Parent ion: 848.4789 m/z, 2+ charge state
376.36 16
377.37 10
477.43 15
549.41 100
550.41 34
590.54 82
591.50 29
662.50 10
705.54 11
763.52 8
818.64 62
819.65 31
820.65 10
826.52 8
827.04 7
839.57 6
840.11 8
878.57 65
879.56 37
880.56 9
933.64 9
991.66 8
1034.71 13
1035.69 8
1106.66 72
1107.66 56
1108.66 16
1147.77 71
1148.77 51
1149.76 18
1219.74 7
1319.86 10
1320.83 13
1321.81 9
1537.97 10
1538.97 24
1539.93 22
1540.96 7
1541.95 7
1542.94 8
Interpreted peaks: {"549.41": "b3", "590.54": "y3", "1106.66": "b8", "1147.77": "y8", "878.57": "b6", "818.64": "y5", "1107.66": "b8 iso1", "1148.77": "y8 iso1", "879.56": "b6 iso1", "550.41": "b3 iso1", "819.65": "y5 iso1", "591.50": "y3 iso1", "376.36": "y1", "477.43": "y2", "1320.83": "b10", "1034.71": "y7", "705.54": "y4", "662.50": "b4", "377.37": "b1", "1319.86": "y10", "933.64": "y6", "1321.81": "b10 iso1", "991.66": "b7", "1035.69": "y7 iso1", "763.52": "b5", "1219.74": "b9", "839.57": "precursor-H2O^2"}
Peptide call: [TMT6plex]-FGN[Deamidated]LTDLN[Deamidated]LTK[TMT6plex]
Posterior probability: 0.98
Modifications: a TMT 6/10/11-plex tag on the N-terminus, deamidation on N3, deamidation on N8 and a TMT 6/10/11-plex tag on K11
Formula: C71[13C]8H128N14[15N]2O24
Precursor mass error: -3.8 ppm
Organism: Mus musculus
Precursor neutral mass: 1694.943 Da

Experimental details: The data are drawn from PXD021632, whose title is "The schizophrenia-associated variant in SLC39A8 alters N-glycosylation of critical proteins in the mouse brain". The biological material was derived from Mus musculus. Experimental condition: material: cerebral cortex; time: adult; extract: N-glycopeptides (HILIC and multi-lectin enrichment, PNGase F deglycosylated); fraction: 9. Protein digestion was performed with trypsin. Instrument: Orbitrap Fusion Lumos, CID. Expect fragment mass errors of up to 0.5 m/z.